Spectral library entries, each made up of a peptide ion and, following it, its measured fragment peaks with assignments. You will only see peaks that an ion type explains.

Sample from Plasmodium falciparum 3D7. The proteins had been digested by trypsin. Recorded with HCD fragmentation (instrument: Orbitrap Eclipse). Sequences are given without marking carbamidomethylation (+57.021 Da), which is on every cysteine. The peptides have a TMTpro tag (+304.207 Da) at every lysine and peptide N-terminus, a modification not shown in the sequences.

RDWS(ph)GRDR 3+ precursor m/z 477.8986
<112.087, 17> = imm(R-NH3)
<157.108, 10> = y1-H2O
<158.093, 8> = y1-NH3
<159.092, 17> = imm(W)
<175.119, 100> = y1
<288.675, 29> = b2++
<290.146, 7> = y2
<305.215, 19> = cleaved tag
<379.689, 11> = y6-H3PO4++
<445.241, 17> = precursor-H3PO4+++
<461.317, 14> = b1
<522.788, 7> = b6-H3PO4++
<559.318, 14> = b2-NH3
<572.286, 11> = y5-H3PO4
<716.349, 10> = precursor++
Conf.: 99%

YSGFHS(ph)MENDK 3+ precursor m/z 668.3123
<110.071, 100> = imm(H)
<120.081, 13> = imm(F)
<136.076, 5> = imm(Y)
<285.135, 6> = internal FH
<305.215, 22> = cleaved tag
<440.283, 7> = a1
<448.734, 11> = b5++
<451.321, 37> = y1
<468.279, 15> = b1
<483.244, 44> = b6-H3PO4++
<532.233, 6> = b6++
<548.765, 6> = b7-H3PO4++
<555.311, 9> = b2
<566.348, 19> = y2
<573.781, 8> = y7-H3PO4++
<594.322, 4> = b3-H2O
<612.333, 40> = b3
<613.287, 5> = b8-H3PO4++
<613.788, 6> = b8-H3PO4++ isotope
<635.654, 5> = precursor-H3PO4+++
<680.391, 24> = y3
<727.822, 3> = b10-H3PO4++
<731.406, 41> = a4
<759.401, 66> = b4
<791.424, 4> = y4-H2O
<809.434, 12> = y4
<868.463, 3> = a5
<896.459, 4> = b5
<940.474, 7> = y5
<1009.495, 11> = y6-H3PO4
<1146.555, 4> = y7-H3PO4
<1147.557, 4> = y7-H3PO4 isotope
Conf.: 99%

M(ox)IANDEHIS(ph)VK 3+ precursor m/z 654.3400
<110.071, 100> = imm(H)
<305.214, 28> = cleaved tag
<435.280, 7> = y5-H3PO4++
<451.320, 55> = y1
<452.250, 12> = b1
<501.335, 9> = b2-CH4SO
<550.389, 19> = y2
<565.335, 9> = b2
<572.373, 7> = b3-CH4SO
<619.411, 44> = y3-H3PO4
<636.374, 5> = b3
<686.416, 6> = b4-CH4SO
<717.386, 7> = y3
<732.495, 25> = y4-H3PO4
<801.443, 22> = b5-CH4SO
<865.442, 12> = b5
<866.445, 13> = b5 isotope
<930.485, 22> = b6-CH4SO
<994.484, 16> = b6
Conf.: 99%